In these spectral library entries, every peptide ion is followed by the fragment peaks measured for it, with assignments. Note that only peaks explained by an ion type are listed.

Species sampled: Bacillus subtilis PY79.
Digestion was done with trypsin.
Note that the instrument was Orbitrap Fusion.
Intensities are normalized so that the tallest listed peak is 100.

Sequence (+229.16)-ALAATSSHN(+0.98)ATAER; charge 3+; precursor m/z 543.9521
- 110.071 <78> <H immonium>
- 175.119 <29> <y1>
- 230.170 <22> <cleaved tag>
- 301.208 <13> <b1>
- 414.292 <25> <b2>
- 476.248 <11> <y4>
- 485.330 <55> <b3>
- 547.285 <81> <y5>
- 556.367 <57> <b4>
- 639.405 <20> <b5-18>
- 645.287 <13> <y6-17>
- 657.416 <36> <b5>
- 662.312 <100> <y6>
- 726.437 <29> <b6-18>
- 744.448 <27> <b6>
- 781.359 <11> <y7-18>
- 799.372 <38> <y7>
- 803.484 <13> <a7>
- 813.472 <41> <b7-18>
- 831.480 <26> <b7>
- 886.405 <12> <y8>
- 1083.566 <16> <b9>
- 1629.845 <13> <p>
Confidence: 99%

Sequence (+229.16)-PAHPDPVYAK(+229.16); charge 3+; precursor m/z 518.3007
- 110.072 <24> <H immonium>
- 136.076 <8> <Y immonium>
- 169.134 <27> <internal PV-28>
- 185.093 <5> <internal PD-28>
- 197.129 <10> <internal PV>
- 213.088 <24> <internal PD>
- 230.171 <43> <cleaved tag>
- 310.141 <3> <internal PDP>
- 370.267 <20> <a2>
- 376.277 <33> <y1>
- 398.262 <78> <b2>
- 447.315 <41> <y2>
- 507.326 <51> <a3>
- 535.321 <90> <b3>
- 610.379 <84> <y3>
- 709.448 <17> <y4>
- 747.402 <100> <b5>
- 806.500 <37> <y5>
- 844.454 <6> <b6>
- 1018.581 <6> <y7>
Confidence: 99%

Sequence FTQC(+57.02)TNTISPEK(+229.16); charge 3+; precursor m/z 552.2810
- 101.071 <4> <Q immonium>
- 120.081 <16> <F immonium>
- 216.099 <5> <internal TN>
- 221.129 <9> <a2>
- 230.171 <25> <cleaved tag>
- 231.114 <4> <b2-18>
- 249.124 <5> <b2>
- 289.098 <3> <internal QC(+57.02)>
- 359.173 <5> <b3-18>
- 376.130 <3> <internal C(+57.02)TN>
- 376.277 <45> <y1>
- 390.146 <4> <internal TQC(+57.02)>
- 477.178 <4> <internal C(+57.02)TNT>
- 487.308 <13> <y2-18>
- 505.320 <48> <y2>
- 537.214 <4> <b4>
- 584.363 <4> <y3-18>
- 602.373 <100> <y3>
- 689.406 <57> <y4>
- 835.343 <7> <b7-18>
- 853.353 <5> <b7>
Confidence: 99%

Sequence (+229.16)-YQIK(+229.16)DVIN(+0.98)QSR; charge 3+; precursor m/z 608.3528
- 158.092 <7> <y1-17>
- 175.119 <42> <y1>
- 230.170 <56> <cleaved tag>
- 372.199 <7> <y3-18>
- 390.211 <66> <y3>
- 393.233 <10> <b1>
- 505.238 <22> <y4>
- 521.294 <14> <b2>
- 1106.665 <85> <b5>
- 1205.726 <31> <b6>
- 1318.818 <18> <b7>
- 1430.821 <8> <y10>
- 1433.840 <47> <b8>
- 1823.044 <100> <p>
Confidence: 99%

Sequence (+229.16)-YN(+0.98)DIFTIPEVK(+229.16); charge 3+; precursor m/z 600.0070
- 120.081 <33> <F immonium>
- 136.076 <7> <Y immonium>
- 199.108 <13> <internal PE-28>
- 227.103 <15> <internal PE>
- 230.171 <39> <cleaved tag>
- 376.277 <40> <y1>
- 475.346 <43> <y2>
- 508.263 <10> <b2>
- 586.378 <5> <y3-18>
- 604.389 <30> <y3>
- 623.290 <90> <b3>
- 683.431 <4> <y4-18>
- 701.442 <100> <y4>
- 708.379 <4> <a4>
- 736.374 <57> <b4>
- 855.448 <10> <a5>
- 883.443 <35> <b5>
- 956.495 <7> <a6>
- 966.480 <60> <b6-18>
- 984.490 <19> <b6>
Confidence: 98%